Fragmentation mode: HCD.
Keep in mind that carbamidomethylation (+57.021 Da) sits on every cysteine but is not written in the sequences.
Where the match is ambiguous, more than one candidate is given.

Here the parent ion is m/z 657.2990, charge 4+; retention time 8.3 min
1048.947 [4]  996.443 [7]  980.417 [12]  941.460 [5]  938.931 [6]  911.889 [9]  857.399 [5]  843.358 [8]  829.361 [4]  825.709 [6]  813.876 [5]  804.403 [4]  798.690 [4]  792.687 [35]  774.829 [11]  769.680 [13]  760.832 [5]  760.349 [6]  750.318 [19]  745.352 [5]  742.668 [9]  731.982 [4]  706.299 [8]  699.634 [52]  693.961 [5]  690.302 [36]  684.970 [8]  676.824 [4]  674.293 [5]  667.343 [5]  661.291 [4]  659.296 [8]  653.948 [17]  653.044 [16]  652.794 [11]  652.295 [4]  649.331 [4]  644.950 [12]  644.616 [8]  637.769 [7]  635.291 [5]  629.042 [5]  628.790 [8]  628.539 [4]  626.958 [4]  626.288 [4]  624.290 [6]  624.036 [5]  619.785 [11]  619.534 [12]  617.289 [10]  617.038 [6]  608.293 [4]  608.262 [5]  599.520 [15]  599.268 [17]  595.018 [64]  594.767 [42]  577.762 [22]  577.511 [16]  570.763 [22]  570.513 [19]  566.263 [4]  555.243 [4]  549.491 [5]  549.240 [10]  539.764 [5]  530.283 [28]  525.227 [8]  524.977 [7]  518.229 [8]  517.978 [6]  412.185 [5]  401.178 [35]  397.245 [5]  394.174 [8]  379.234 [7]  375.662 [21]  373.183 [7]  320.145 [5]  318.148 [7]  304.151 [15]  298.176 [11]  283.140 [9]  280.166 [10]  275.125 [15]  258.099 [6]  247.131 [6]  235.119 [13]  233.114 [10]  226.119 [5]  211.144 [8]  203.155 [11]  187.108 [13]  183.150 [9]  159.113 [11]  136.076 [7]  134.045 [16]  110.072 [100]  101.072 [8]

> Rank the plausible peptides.
DREPHDYSHHHHHHHHPLSVD
Estimated confidence: 99%
Runners-up: none in contention

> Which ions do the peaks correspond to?
134.045 [y1], 233.114 [y2], 320.145 [y3], 530.283 [y5], 667.343 [y6], 804.403 [y7], 941.460 [y8], 539.764 [y9^2], 608.293 [y10^2], 676.824 [y11^2], 745.352 [y12^2], 813.876 [y13^2], 857.399 [y14^2], 938.931 [y15^2], 626.288 [y15^3], 996.443 [y16^2], 742.668 [y18^3], 628.539 [y20^4], 401.178 [b3], 635.291 [b5], 318.148 [b5^2], 750.318 [b6], 375.662 [b6^2], 637.769 [b10^2], 706.299 [b11^2], 774.829 [b12^2], 843.358 [b13^2], 911.889 [b14^2], 608.262 [b14^3], 980.417 [b15^2], 653.948 [b15^3], 1048.947 [b16^2], 699.634 [b16^3], 731.982 [b17^3], 769.680 [b18^3], 798.690 [b19^3], 649.331 [y6-18], 373.183 [a3], 652.794 [precursor-18^4], 653.044 [precursor-17^4], 159.113 [int SV-28], 183.150 [int PL-28], 187.108 [int SV], 211.144 [int PL], 235.119 [int PH], 247.131 [int HH-28], 275.125 [int HH], 280.166 [int PLS-18], 298.176 [int PLS], 397.245 [int PLSV], 412.185 [int HHH], 549.240 [int HHHH], 110.072 [H immonium], 136.076 [Y immonium], 628.790 [y20^4 13C], 629.042 [y20^4 13C2]